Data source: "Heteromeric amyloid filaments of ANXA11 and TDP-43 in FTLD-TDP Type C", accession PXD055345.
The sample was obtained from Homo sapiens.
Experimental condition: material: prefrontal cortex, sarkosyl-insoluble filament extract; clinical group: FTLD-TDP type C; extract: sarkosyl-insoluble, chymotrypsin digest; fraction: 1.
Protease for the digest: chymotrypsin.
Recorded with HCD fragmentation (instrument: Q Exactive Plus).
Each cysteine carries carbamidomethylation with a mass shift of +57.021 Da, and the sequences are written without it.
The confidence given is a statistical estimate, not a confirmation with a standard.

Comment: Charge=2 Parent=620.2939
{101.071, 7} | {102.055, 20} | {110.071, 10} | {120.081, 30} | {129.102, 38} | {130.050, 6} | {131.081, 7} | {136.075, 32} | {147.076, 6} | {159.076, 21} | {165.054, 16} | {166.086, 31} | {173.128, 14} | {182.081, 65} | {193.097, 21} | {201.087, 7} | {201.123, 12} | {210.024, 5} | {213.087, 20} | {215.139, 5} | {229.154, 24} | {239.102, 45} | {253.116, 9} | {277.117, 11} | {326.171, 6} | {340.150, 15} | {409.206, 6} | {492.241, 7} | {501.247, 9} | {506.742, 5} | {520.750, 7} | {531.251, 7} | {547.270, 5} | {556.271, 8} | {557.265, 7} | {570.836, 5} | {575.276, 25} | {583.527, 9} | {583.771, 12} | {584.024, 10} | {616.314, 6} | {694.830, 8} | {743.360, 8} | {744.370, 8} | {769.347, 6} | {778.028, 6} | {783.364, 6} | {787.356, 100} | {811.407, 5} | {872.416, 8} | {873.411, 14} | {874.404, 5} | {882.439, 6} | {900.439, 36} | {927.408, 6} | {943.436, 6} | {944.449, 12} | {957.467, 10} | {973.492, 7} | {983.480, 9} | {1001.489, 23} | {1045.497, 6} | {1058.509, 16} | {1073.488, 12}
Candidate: ERSTTPDITGY 99%
PTMs: none
Elemental formula: C52H82N14O21
Matched intensity: 52%
Bond coverage: 5 of 10
Source protein: Fibronectin (FN1, P02751)
Observed mass: 1238.573 Da
Ion assignments:
a1	102.06
TG-CO internal	131.08
Imm-Y	136.08
TG internal	159.08
y1	182.08
PD internal	213.09
IT internal	215.14
y2	239.10
PDI internal	326.17
y3	340.15
b9-H2O^2	492.24
b9^2	501.25
b10-H2O^2	520.75
b5-H2O	557.27
b5	575.28
b7-H2O	769.35
b7	787.36
b8	900.44
a9	973.49
b9-H2O	983.48
b9	1001.49
b10	1058.51